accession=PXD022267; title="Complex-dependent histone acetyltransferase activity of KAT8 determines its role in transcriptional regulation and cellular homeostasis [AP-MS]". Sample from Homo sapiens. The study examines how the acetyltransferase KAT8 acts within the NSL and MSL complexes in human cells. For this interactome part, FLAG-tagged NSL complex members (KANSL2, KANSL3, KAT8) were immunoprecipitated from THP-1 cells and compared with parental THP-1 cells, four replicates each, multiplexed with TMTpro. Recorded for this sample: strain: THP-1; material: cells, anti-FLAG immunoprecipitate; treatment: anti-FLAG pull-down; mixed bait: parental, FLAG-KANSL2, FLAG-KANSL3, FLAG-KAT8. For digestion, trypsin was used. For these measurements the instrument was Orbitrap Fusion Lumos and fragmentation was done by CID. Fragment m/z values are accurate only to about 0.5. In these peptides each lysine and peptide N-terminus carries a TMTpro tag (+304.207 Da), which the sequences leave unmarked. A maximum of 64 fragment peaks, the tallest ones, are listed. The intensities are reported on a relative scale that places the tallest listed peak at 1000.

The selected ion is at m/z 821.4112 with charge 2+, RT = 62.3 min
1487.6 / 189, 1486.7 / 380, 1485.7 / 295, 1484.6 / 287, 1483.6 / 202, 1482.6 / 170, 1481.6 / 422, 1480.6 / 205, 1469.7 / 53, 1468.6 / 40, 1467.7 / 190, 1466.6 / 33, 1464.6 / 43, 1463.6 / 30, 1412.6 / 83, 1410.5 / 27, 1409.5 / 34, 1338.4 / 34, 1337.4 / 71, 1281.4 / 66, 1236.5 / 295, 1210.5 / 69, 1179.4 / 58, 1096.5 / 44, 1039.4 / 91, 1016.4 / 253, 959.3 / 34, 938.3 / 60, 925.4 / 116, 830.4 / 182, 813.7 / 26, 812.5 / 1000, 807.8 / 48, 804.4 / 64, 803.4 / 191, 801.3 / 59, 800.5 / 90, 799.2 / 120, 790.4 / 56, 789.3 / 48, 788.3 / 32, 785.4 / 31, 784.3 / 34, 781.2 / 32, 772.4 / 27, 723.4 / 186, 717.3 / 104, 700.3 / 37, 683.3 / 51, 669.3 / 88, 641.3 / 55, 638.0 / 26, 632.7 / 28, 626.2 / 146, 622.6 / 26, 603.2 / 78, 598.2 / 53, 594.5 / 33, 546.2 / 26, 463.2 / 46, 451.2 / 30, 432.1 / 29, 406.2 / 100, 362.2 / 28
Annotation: 432.1 = y4, 546.2 = y5, 603.2 = y6, 717.3 = y7, 830.4 = y8, 959.3 = y9, 1016.4 = y10, 1179.4 = y11, 1236.5 = y12, 406.2 = b1, 463.2 = b2, 626.2 = b3, 683.3 = b4, 925.4 = b6, 1039.4 = b7, 1096.5 = b8, 1210.5 = b9, 1467.7 = b12, 700.3 = y7-NH3, 598.2 = a3, 784.3 = a5, 1468.6 = b12 iso1
Interpretation: TGYGELNGNAGER
P(correct): 99%
Formula: C62[13C]7H109N19[15N]2O25 | Calculated mass: 1640.8079 Da | Mass error: -0.0 ppm | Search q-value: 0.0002 | Protein match: FMR1-interacting protein NUFIP2 (NUFIP2, Q7Z417) | Protein positions: 92-104 | Observed mass: 1640.808 Da